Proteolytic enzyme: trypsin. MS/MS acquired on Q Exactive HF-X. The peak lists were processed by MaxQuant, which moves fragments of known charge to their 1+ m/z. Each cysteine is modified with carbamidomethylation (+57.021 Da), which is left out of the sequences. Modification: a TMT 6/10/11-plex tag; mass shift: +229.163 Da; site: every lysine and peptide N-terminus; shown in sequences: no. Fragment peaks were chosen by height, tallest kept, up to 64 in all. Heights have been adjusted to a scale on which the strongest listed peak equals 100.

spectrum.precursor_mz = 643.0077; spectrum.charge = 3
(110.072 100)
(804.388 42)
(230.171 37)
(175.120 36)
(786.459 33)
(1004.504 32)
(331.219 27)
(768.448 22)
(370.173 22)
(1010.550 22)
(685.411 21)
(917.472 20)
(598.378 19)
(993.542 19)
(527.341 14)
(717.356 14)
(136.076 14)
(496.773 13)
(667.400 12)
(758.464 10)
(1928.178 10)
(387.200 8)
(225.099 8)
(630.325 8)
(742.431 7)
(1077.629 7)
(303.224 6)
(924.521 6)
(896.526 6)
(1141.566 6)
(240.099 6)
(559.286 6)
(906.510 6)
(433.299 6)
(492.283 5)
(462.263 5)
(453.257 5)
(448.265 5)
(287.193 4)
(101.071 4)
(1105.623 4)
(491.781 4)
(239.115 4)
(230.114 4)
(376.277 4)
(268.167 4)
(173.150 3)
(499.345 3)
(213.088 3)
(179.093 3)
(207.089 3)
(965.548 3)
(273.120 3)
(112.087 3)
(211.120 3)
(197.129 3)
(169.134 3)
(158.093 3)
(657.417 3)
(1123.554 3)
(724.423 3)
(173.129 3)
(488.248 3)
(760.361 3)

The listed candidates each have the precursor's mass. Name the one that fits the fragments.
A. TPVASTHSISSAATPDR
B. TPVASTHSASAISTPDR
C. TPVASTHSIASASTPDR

Choice A, TPVASTHSISSAATPDR.

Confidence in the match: confident, 99%
Annotation:
110.072	H immonium
112.087	R-NH3 immonium
158.093	y1-NH3
169.134	internal PV-CO
175.120	y1
197.129	internal PV
207.089	internal HS-H2O
211.120	internal TH-CO
213.088	internal PD
225.099	internal HS
230.114	internal SAA
230.171	cleaved tag
239.115	internal TH
268.167	internal PVA
273.120	y2-NH3
303.224	a1
331.219	b1
370.173	y3-NH3
387.200	y3
453.257	b7-H2O++
462.263	b7++
488.248	y4
496.773	b8-H2O++
499.345	a3
527.341	b3
559.286	y5
598.378	b4
630.325	y6
657.417	a5
667.400	b5-H2O
685.411	b5
717.356	y7
758.464	a6
768.448	b6-H2O
786.459	b6
804.388	y8
917.472	y9
1004.504	y10
1010.550	b8
1105.623	b9-H2O
1123.554	y11-H2O
1141.566	y11